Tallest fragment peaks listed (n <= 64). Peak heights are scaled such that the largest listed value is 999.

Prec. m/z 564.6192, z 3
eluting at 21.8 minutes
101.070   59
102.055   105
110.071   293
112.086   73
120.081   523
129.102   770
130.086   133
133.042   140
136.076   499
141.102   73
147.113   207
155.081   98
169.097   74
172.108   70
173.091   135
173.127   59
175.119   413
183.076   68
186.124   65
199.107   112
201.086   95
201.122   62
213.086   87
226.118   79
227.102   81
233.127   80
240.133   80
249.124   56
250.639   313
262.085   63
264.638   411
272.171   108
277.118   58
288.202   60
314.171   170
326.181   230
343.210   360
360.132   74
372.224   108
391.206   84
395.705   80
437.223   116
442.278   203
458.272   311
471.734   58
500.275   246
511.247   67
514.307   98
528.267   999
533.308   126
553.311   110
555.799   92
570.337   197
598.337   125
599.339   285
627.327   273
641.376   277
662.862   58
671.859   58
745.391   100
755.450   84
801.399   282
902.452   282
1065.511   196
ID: RFSHVYTC(+57.02)AQVPAR
Chance of being right: 99%
Alternatives: n/a
Modifications: carbamidomethylation on C8
Formula: C74H114N24O20S
Calculated mass: 1690.8362 Da
Mass error: -0.2 ppm
Matched intensity: 64%
Bonds covered: 10 of 13
Precursor neutral mass: 1690.836 Da
Stretches of unproven order: R1-S3, P12-A13
Peak annotations:
101.070   59 "Imm-Q"
102.055   105 "n/a"
110.071   293 "Imm-H"
112.086   73 "Imm-R-NH3"
120.081   523 "Imm-F"
129.102   770 "n/a"
130.086   133 "n/a"
133.042   140 "Imm-C(cam)"
136.076   499 "Imm-Y"
141.102   73 "internal PA-CO"
147.113   207 "n/a"
155.081   98 "n/a"
169.097   74 "internal PA"
172.108   70 "y3++"
173.091   135 "n/a"
173.127   59 "n/a"
175.119   413 "y1+"
183.076   68 "n/a"
186.124   65 "n/a"
199.107   112 "n/a"
201.086   95 "n/a"
201.122   62 "n/a"
213.086   87 "n/a"
226.118   79 "n/a"
227.102   81 "n/a"
233.127   80 "n/a"
240.133   80 "n/a"
249.124   56 "n/a"
250.639   313 "n/a"
262.085   63 "internal TC(+57.02)"
264.638   411 "b4++"
272.171   108 "n/a"
277.118   58 "n/a"
288.202   60 "n/a"
314.171   170 "b5++"
326.181   230 "y3-NH3+"
343.210   360 "y3+"
360.132   74 "internal C(+57.02)AQ"
372.224   108 "n/a"
391.206   84 "b3+"
395.705   80 "b6++"
437.223   116 "b7-H2O++"
442.278   203 "y4+"
458.272   311 "n/a"
471.734   58 "n/a"
500.275   246 "a4+"
511.247   67 "b4-NH3+"
514.307   98 "n/a"
528.267   999 "b4+"
533.308   126 "n/a"
553.311   110 "y5-NH3+"
555.799   92 "n/a"
570.337   197 "y5+"
598.337   125 "n/a"
599.339   285 "a5+"
627.327   273 "b5+"
641.376   277 "y6+"
662.862   58 "n/a"
671.859   58 "n/a"
745.391   100 "n/a"
755.450   84 "n/a"
801.399   282 "y7+"
902.452   282 "y8+"
1065.511   196 "y9+"

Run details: Experimental condition: run type: standard. The spectra were recorded with HCD fragmentation. Sample: chemically synthesised peptides.